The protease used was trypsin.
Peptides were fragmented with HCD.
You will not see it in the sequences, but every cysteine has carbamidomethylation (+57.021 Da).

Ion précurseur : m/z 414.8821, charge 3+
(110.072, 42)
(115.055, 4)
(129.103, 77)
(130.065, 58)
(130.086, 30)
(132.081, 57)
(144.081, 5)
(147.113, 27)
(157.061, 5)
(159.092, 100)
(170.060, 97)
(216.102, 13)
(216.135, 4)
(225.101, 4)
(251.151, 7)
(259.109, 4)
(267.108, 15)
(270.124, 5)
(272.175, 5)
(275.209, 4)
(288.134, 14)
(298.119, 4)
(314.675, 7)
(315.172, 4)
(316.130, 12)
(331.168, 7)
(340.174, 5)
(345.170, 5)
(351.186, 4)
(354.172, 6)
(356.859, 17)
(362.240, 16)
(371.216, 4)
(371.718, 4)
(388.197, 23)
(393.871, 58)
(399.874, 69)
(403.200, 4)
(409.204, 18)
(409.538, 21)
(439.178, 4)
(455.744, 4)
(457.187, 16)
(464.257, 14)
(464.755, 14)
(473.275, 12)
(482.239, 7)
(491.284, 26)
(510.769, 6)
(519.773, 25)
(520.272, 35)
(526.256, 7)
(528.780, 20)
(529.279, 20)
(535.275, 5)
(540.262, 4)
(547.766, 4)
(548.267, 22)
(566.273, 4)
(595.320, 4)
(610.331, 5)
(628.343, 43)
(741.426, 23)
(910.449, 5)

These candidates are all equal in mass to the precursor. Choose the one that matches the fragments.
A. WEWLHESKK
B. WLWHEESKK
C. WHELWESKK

WEWLHESKK, candidate A.

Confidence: very strong
Ion assignments: 110.07 -> immonium H, 129.10 -> y(1)-H2O, 130.09 -> y(1)-NH3, 147.11 -> y(1), 159.09 -> immonium W, 216.14 -> int. SK, 251.15 -> int. LH, 267.11 -> int. HE, 275.21 -> y(2), 288.13 -> a(2), 298.12 -> b(2)-H2O, 314.68 -> y(5)(2+), 316.13 -> b(2), 362.24 -> y(3), 371.22 -> y(6)(2+), 409.20 -> prec-NH3(3+), 409.54 -> prec-NH3(3+) M+1, 455.74 -> y(7)-NH3(2+), 464.26 -> y(7)(2+), 464.76 -> y(7)(2+) M+1, 473.28 -> y(4)-H2O, 482.24 -> int. HESK, 491.28 -> y(4), 519.77 -> y(8)-H2O(2+), 528.78 -> y(8)(2+), 529.28 -> y(8)(2+) M+1, 566.27 -> int. EWLH, 610.33 -> y(5)-H2O, 628.34 -> y(5), 741.43 -> y(6)